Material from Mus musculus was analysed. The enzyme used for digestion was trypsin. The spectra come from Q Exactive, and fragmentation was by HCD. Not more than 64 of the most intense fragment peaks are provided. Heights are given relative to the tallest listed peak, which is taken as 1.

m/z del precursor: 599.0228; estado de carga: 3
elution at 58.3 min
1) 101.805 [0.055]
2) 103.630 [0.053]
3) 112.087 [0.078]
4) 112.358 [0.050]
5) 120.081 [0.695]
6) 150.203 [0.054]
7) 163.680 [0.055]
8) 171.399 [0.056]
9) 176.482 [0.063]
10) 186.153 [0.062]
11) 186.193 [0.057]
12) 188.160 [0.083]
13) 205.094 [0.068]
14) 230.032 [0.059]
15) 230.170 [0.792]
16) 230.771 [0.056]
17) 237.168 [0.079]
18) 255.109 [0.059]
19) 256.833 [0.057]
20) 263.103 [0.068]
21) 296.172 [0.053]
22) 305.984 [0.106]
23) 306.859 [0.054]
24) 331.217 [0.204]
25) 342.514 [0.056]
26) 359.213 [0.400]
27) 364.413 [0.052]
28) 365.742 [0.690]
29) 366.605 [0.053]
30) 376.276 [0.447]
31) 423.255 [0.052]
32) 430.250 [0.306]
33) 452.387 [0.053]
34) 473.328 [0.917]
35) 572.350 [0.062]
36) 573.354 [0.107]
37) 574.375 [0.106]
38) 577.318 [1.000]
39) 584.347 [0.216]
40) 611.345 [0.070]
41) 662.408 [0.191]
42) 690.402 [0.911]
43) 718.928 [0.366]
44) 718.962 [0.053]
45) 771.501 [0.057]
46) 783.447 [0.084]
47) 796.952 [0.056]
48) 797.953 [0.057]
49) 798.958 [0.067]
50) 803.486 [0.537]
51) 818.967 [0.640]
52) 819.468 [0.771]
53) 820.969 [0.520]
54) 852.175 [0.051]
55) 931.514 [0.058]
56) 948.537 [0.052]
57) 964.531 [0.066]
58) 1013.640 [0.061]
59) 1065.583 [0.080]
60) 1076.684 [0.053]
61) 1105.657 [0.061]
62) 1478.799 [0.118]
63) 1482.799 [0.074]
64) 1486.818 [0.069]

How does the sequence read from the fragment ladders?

The precursor m/z of 599.0228 at charge 3+ translates to a neutral mass of 1794.047 Da.

Starting from water plus a proton (19.018), the y series reads from the C-terminus:
y1 376.276: +357.258 = K(+229.16)
y2 473.328: +97.052 = P
y3 574.375: +101.047 = T
y? 1105.657: +531.282 = an unresolved gap
Difference between MH+ and the last y ion: 689.40 = an unresolved gap

b series | from N-terminus | start H+ (1.007):
b1 359.213: +358.206 = E with the terminal +229.16
b2 430.250: +71.037 = A
b3 577.318: +147.068 = F
b4 690.402: +113.084 = L/I
b5 803.486: +113.084 = L/I
b7 1065.583: +262.097 = a gap, perhaps D + F, or M + M

Between the cleavages of b 1065.583 and y 574.375, by the precursor mass: 156.10 = R

Together the steps give [TMT6plex]-EAFLL[262.097 Da]RTPK[TMT6plex], with each open stretch written as its mass. L = Leu or Ile.

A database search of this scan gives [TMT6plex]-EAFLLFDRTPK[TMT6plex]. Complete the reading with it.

The gap of 262.097 is FD, calculated 262.095.
Its calculated mass is 1794.045 Da, and the precursor gives 1794.047.

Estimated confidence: 0.99
Ion assignments:
y1: 376.276
y2: 473.328
y2 2+: 237.168
y3: 574.375
y4 2+: 365.742
y5 2+: 423.255
y7: 1105.657
y10 2+: 718.928
b1: 359.213
b2: 430.250
b3: 577.318
b4: 690.402
b5: 803.486
b7: 1065.583
b8 2+: 611.345
a1: 331.217
a4: 662.408
internal FD: 263.103
imm. R-NH3: 112.087
imm. F: 120.081
tag ion: 230.170